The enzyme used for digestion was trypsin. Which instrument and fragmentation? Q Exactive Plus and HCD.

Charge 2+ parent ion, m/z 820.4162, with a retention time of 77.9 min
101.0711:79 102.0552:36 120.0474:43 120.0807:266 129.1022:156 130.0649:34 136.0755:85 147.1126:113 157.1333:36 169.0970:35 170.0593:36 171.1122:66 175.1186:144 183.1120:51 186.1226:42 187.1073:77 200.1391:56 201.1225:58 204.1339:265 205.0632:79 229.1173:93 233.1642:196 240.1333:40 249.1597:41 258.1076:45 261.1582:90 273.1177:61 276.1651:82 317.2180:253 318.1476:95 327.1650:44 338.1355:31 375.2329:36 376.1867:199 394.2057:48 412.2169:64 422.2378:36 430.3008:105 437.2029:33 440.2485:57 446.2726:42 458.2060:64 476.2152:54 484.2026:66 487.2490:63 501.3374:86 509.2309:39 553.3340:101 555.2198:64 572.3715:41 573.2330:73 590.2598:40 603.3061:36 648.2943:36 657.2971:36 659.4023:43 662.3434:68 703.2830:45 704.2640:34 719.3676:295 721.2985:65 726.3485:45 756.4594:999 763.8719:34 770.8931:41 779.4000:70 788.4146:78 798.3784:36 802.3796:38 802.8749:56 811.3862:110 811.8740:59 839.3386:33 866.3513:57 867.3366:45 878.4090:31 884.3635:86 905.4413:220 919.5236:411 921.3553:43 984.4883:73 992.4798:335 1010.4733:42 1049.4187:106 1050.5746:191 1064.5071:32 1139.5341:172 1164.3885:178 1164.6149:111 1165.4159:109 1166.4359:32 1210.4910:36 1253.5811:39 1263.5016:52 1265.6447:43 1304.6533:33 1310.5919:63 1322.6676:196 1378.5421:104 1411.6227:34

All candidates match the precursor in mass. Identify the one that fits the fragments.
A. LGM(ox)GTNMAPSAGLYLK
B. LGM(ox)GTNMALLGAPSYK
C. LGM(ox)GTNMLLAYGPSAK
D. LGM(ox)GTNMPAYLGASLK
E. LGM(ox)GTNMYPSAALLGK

E
b and y ion matches: 12 for A, 12 for B, 12 for C, 12 for D and 20 for E.

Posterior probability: 0.99
Ions assigned: 129.10 (y_1-H2O), 136.08 (imm. Y), 147.11 (y_1), 171.11 (b_2), 186.12 (y_2-H2O), 187.11 (y_2-NH3), 204.13 (y_2), 205.06 (int(GM(ox))), 273.12 (int(GTN)), 317.22 (y_3), 318.15 (b_3), 327.17 (int(PSAA)), 412.22 (b_5-CH4SO), 430.30 (y_4), 440.25 (int(PSAAL)), 458.21 (b_5-H2O), 476.22 (b_5), 501.34 (y_5), 553.33 (int(PSAALL)), 572.37 (y_6), 573.23 (b_6-NH3), 590.26 (b_6), 657.30 (b_7-CH4SO), 659.40 (y_7), 703.28 (b_7-H2O), 721.30 (b_7), 726.35 (y_14-H2O^2), 756.46 (y_8), 763.87 (y_15^2), 788.41 (prec-CH4SO^2), 866.35 (b_8-H2O), 867.34 (b_8-NH3), 884.36 (b_8), 919.52 (y_9), 1050.57 (y_10), 1164.61 (y_11), 1265.64 (y_12), 1304.65 (y_13-H2O), 1322.67 (y_13)
Probably co-isolated: LDTGNFSWGSEAVTR (2+, m/z 820.39): 175.12 (y_1), 229.12 (b_2), 276.17 (y_2), 375.23 (y_3), 446.27 (y_4), 648.29 (b_6), 662.34 (y_6), 719.37 (y_7), 905.44 (y_8), 992.48 (y_9), 1253.58 (y_11)